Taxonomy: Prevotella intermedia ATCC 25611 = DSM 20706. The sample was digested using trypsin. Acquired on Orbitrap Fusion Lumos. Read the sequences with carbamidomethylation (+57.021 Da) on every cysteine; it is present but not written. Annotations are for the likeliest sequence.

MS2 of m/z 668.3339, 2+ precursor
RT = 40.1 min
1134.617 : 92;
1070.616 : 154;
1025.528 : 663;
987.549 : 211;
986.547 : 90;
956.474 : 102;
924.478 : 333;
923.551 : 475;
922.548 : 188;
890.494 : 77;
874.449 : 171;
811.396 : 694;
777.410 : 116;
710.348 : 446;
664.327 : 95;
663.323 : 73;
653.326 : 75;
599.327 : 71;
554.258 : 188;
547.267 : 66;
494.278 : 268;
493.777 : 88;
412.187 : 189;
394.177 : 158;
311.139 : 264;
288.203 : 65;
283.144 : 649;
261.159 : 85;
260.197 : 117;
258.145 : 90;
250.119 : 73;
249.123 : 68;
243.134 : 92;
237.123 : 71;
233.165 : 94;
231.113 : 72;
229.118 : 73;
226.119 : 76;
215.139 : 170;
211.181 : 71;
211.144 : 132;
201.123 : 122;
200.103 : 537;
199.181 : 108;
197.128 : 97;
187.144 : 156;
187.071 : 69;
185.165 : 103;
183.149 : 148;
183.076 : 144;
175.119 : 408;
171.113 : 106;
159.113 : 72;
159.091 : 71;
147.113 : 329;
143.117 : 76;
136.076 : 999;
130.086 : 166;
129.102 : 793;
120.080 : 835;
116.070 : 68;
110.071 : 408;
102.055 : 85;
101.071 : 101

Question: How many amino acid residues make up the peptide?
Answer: Residues: 11.

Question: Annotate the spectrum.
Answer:
175.119 y(1) +R
554.258 y(4) +SYE
653.326 y(5) +V
710.348 y(6) +G
811.396 y(7) +T
924.478 y(8) +L
1025.528 y(9) +T
311.139 b(2) +YF
412.187 b(3) +T
394.177 b(3)-H2O
283.144 a(2)
187.144 TL-CO internal
197.128 TL-H2O internal
215.139 TL internal
231.113 FT-H2O internal
249.123 FT internal
258.145 TGV internal
102.055 E immonium
120.080 F immonium
136.076 Y immonium

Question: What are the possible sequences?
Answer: YFTLTGVSYER 99%

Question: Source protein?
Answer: Histidinol phosphate phosphatase (CTI18_11815, A0A2G8I7W4), residues 120 to 130 (other genes whose proteins hold it: 7).